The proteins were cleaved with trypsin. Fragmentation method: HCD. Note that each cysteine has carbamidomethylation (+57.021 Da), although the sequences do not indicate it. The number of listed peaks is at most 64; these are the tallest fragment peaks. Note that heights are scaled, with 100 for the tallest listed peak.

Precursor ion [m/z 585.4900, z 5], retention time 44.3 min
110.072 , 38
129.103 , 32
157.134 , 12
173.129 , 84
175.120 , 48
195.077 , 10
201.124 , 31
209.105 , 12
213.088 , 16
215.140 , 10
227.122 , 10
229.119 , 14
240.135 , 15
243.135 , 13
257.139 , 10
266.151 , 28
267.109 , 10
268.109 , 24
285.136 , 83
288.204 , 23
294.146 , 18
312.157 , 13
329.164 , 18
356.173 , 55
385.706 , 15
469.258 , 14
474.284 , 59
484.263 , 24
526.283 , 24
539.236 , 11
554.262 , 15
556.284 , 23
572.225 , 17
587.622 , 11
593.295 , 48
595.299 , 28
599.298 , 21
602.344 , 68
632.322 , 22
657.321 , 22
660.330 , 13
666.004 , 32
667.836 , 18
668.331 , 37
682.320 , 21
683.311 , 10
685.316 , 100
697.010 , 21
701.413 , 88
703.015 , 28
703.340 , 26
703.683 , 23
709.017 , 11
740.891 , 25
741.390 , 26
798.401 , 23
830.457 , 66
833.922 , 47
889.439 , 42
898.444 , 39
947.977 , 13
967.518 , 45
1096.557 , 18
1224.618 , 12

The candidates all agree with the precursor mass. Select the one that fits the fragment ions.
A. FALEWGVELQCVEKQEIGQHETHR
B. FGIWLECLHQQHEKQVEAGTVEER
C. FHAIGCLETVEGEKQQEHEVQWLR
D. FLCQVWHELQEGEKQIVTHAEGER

The answer is C, FHAIGCLETVEGEKQQEHEVQWLR.

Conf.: 99%
Peaks accounted for:
110.072  imm(H)
173.129  internal TV-CO
175.120  y1
201.124  internal TV
209.105  internal HA
215.140  internal LE-CO
229.119  internal VE
243.135  internal LE
257.139  a2
267.109  internal EH
285.136  b2
288.204  y2
356.173  b3
469.258  b4
474.284  y3
484.263  y7++
526.283  b5
556.284  y13+++
599.298  y14+++
602.344  y4
632.322  y15+++
666.004  y16+++
667.836  y10-H2O++
668.331  y10-NH3++
701.413  y5
709.017  y17+++
740.891  y11++
741.390  y11++ isotope
830.457  y6
833.922  y13++
889.439  y14-H2O++
898.444  y14++
947.977  y15++
967.518  y7
1096.557  y8
1224.618  y9